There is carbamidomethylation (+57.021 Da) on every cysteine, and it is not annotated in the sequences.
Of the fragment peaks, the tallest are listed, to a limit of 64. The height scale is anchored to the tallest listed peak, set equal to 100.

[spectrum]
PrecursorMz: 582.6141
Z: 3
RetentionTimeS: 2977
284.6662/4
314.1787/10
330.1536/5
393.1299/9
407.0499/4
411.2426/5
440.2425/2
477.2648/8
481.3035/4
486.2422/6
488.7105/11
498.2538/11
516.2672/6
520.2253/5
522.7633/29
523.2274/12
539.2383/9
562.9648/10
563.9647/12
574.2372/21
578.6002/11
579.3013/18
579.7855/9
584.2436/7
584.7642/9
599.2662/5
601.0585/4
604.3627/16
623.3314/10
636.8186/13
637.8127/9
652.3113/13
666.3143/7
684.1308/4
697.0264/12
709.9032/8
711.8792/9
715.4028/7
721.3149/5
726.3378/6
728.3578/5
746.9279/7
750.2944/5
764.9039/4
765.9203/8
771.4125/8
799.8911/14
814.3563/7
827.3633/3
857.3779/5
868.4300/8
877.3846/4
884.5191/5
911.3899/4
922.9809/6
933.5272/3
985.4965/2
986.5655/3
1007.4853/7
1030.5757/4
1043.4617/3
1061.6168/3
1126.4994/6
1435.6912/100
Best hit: FYYDIVAERENNGR, probability 90%
Backbone bonds with an ion: 4 of 13 | Neutral mass: 1744.820 Da | Stretches of unproven order: F1-Y2, V6-R14
Marked peaks: y(9)^2+ (522.76), y(10)^2+ (579.30), y(11)^2+ (636.82), y(7)-17 (857.38), y(12) (1435.69)

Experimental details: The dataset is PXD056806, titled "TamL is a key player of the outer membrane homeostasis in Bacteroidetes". This sample is of Flavobacterium johnsoniae origin. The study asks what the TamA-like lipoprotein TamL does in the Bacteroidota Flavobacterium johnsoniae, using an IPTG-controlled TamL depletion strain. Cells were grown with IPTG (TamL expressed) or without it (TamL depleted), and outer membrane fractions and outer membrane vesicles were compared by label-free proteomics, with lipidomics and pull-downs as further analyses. Proteins were cut into peptides with trypsin. Spectra from timsTOF Pro.